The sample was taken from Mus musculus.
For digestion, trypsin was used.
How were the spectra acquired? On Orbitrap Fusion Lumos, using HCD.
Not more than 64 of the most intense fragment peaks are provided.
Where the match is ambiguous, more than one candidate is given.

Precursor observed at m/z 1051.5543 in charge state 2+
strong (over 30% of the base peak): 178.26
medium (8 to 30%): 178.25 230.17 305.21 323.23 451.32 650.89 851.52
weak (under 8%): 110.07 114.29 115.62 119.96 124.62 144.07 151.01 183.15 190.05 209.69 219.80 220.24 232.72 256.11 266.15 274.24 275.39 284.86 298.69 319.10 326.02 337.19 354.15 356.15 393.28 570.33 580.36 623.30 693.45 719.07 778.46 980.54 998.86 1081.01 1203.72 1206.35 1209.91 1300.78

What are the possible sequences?
(ac)-M(ox)EEPLGSPPAALSALEK(tmtpro)
Match probability: 0.99

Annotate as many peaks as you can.
190.05 = b1, 266.15 = internal-PPA, 305.21 = tag ion, 319.10 = b2, 337.19 = internal-PPAA, 356.15 = internal-EEP, 451.32 = y1, 580.36 = y2, 650.89 = y10²⁺, 693.45 = y3, 851.52 = y5, 1203.72 = y9, 1300.78 = y10

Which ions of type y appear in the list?
y1, y2, y3, y5, y9 and y10.

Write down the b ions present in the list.
b1 and b2.